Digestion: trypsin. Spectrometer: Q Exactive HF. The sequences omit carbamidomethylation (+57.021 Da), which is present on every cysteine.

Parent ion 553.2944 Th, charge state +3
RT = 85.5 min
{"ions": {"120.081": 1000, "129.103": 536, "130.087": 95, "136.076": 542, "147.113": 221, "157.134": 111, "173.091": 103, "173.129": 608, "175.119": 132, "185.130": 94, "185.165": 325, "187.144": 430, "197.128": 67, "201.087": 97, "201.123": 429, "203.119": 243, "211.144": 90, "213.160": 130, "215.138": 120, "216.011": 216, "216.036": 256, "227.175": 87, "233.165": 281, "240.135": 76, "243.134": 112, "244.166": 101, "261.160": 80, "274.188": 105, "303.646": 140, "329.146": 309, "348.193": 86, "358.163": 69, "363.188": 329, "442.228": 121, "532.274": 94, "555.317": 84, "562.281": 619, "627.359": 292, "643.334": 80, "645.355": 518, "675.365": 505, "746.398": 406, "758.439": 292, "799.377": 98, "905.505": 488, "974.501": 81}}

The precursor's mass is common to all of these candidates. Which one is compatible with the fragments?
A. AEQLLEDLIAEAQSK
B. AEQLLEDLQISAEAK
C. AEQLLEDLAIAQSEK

Answer: C (AEQLLEDLAIAQSEK). b and y ions matched: 9 for A, 8 for B and 11 for C.

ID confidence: 0.99
Matched peaks: [(147.11, "y1"), (363.19, "y3"), (562.28, "y5"), (675.37, "y6"), (746.40, "y7"), (974.50, "y9"), (201.09, "b2"), (329.15, "b3"), (442.23, "b4"), (555.32, "b5"), (799.38, "b7"), (129.10, "y1-H2O"), (130.09, "y1-NH3"), (173.09, "a2"), (358.16, "internal-LED")]